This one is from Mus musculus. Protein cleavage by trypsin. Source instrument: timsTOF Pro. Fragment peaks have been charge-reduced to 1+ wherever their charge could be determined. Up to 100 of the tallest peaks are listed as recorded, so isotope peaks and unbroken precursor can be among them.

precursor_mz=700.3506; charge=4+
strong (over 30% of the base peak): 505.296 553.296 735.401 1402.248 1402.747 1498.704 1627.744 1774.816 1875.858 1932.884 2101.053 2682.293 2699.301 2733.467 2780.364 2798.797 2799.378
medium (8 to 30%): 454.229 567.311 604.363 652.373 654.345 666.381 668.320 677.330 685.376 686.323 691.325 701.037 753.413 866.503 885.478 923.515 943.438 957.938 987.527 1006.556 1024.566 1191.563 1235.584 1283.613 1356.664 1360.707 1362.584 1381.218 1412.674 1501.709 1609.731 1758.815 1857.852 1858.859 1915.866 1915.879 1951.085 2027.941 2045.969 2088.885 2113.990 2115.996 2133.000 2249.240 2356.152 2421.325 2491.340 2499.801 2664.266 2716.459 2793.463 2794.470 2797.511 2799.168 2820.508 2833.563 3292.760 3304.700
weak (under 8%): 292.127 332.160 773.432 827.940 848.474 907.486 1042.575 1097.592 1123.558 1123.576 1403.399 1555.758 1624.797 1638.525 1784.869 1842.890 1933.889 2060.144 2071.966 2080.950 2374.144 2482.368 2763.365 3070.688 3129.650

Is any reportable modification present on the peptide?
Yes, the peptide has carbamidomethylation on C15.

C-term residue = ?
K = lysine.

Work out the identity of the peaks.
1498.704 is y14 | 1932.884 is y18 | 1774.816 is y16 | 1627.744 is y15 | 553.296 is b5 | 735.401 is b7-H2O | 2682.293 is y25-NH3 | 1875.858 is y17 | 2699.301 is y25 | 505.296 is y5 | 753.413 is b7 | 1283.613 is y12 | 923.515 is b9 | 1609.731 is y15-H2O | 567.311 is int. PDLQL | 1006.556 is b10-H2O | 2045.969 is y19 | 2133.000 is y20 | 604.363 is y6 | 454.229 is int. PDLQ | 666.381 is b6 | 1915.866 is y18-NH3 | 1858.859 is y17-H2O isotope | 654.345 is int. PDLQLS | 1857.852 is y17-H2O | 1024.566 is b10 | 866.503 is b8 | 885.478 is y9 | 2027.941 is y19-H2O | 957.938 is y18-H2O++ | 1123.576 is y11 | 1933.889 is y18 isotope | 2374.144 is y22

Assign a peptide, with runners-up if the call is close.
VPDLQLSLGTFESQC[+57.0215]HTGSHVGLSTK - very high, 99%

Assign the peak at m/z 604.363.
m/z 604.363 is y6: the last 6 residues (VGLSTK), charge 1+.

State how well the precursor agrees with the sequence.
Calculated m/z: 700.3499; error: +1.0 ppm.